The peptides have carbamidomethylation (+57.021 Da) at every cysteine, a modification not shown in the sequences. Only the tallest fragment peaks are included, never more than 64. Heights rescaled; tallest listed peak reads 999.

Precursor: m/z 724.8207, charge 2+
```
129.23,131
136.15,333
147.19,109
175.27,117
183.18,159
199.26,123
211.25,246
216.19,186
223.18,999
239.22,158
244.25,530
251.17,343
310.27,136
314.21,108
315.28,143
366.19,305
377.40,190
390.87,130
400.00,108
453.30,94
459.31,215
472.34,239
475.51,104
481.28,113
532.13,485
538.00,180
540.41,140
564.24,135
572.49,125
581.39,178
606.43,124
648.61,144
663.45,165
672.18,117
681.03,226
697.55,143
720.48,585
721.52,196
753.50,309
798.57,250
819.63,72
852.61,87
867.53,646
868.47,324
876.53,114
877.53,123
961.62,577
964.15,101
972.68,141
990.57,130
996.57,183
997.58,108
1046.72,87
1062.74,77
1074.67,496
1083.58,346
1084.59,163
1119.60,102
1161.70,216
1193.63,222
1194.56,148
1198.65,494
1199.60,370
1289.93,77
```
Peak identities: [(147.19, "y1 +K"), (244.25, "y2 +P"), (315.28, "y3 +A"), (459.31, "y5 +GS"), (606.43, "y6 +F"), (663.45, "y7 +G"), (720.48, "y8 +G"), (867.53, "y9 +F"), (996.57, "y10 +E"), (1083.58, "y11 +S"), (1198.65, "y12 +D"), (251.17, "b2 +SY"), (366.19, "b3 +D"), (453.30, "b4 +S"), (990.57, "b9"), (129.23, "y1-H2O"), (564.24, "b5-H2O"), (223.18, "a2"), (136.15, "Imm-Y"), (721.52, "y8 M+1"), (868.47, "y9 M+1"), (997.58, "y10 M+1"), (1084.59, "y11 M+1"), (1199.60, "y12 M+1")]
Shortlist:
1. SYDSEFGGFGSAPK (99%)
Mods: none | Mass error: +0.9 ppm | Matched intensity: 50% | Bonds covered: 11 of 13 | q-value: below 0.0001

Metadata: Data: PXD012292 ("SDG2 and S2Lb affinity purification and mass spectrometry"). Organism(s): Arabidopsis thaliana. Sample details: material: seedlings; time: 10 days old. Digest: trypsin. The experiment used Orbitrap Fusion as its mass spectrometer. Fragment masses are of low resolution, good to about 0.5 m/z.